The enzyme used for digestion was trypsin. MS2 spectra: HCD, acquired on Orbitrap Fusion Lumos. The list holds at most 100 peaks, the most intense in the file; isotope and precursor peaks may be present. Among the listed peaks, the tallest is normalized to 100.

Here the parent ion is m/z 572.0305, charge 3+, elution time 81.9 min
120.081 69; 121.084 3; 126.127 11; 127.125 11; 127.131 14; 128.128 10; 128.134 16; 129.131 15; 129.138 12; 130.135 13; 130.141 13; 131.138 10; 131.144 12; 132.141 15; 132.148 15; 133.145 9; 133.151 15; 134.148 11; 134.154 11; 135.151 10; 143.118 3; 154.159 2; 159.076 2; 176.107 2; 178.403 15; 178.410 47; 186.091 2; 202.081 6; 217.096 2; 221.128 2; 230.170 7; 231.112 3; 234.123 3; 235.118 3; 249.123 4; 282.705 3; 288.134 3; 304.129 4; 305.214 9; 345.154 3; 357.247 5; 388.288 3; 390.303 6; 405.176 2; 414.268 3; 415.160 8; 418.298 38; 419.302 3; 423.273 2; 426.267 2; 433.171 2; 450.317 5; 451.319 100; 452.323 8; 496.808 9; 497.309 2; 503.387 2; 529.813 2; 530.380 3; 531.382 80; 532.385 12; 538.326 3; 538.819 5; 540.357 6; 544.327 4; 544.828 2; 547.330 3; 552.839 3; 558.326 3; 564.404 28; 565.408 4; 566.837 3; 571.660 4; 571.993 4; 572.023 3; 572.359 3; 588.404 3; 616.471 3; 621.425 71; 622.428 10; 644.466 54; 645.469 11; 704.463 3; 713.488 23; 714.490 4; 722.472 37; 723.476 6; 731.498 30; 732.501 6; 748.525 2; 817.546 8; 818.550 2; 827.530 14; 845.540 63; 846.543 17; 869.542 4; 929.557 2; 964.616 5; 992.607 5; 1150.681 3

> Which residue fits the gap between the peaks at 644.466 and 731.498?
The match is serine (S): gap 87.032, residue mass 87.032.

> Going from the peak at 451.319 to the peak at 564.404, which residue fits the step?
The peaks are 113.085 apart, matching leucine or isoleucine (L/I) with residue mass 113.084.

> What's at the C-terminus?
It is lysine (K).

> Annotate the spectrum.
  451.319 y1 +K(tmtpro)
  564.404 y2 +L
  282.705 y2²⁺
  621.425 y3 +G
  722.472 y4 +T
  869.542 y5 +F
  418.298 b1 +(tmtpro)-L
  531.382 b2 +L
  644.466 b3 +L
  731.498 b4 +S
  845.540 b5 +N
  992.607 b6 +F
  1150.681 b8 +TG
  704.463 y4-H2O
  426.267 y5-H2O²⁺
  713.488 b4-H2O
  827.530 b5-H2O
  390.303 a1
  503.387 a2
  616.471 a3
  817.546 a5
  964.616 a6
  159.076 TG internal
  202.081 SN internal
  221.128 FT-CO internal
  231.112 FT-H2O internal
  249.123 FT internal
  120.081 imm F
  305.214 whole tag
  126.127 reporter ion
  127.125 reporter ion
  127.131 reporter ion
  128.128 reporter ion
  128.134 reporter ion
  129.131 reporter ion
  129.138 reporter ion
  130.135 reporter ion
  130.141 reporter ion
  131.138 reporter ion
  131.144 reporter ion
  132.141 reporter ion
  132.148 reporter ion
  133.145 reporter ion
  133.151 reporter ion
  134.148 reporter ion
  134.154 reporter ion
  135.151 reporter ion
  121.084 imm F iso1
  419.302 b1 iso1
  452.323 y1 iso1
  532.385 b2 iso1
  565.408 y2 iso1
  622.428 y3 iso1
  645.469 b3 iso1
  714.490 b4-H2O iso1
  723.476 y4 iso1
  732.501 b4 iso1
  818.550 a5 iso1
  846.543 b5 iso1

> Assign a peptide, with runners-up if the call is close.
(tmtpro)-LLLSNFTGLK(tmtpro) - 99%

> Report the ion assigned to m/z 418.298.
The ion observed at m/z 418.298 is b1. It represents the first residue (L), charge 1+.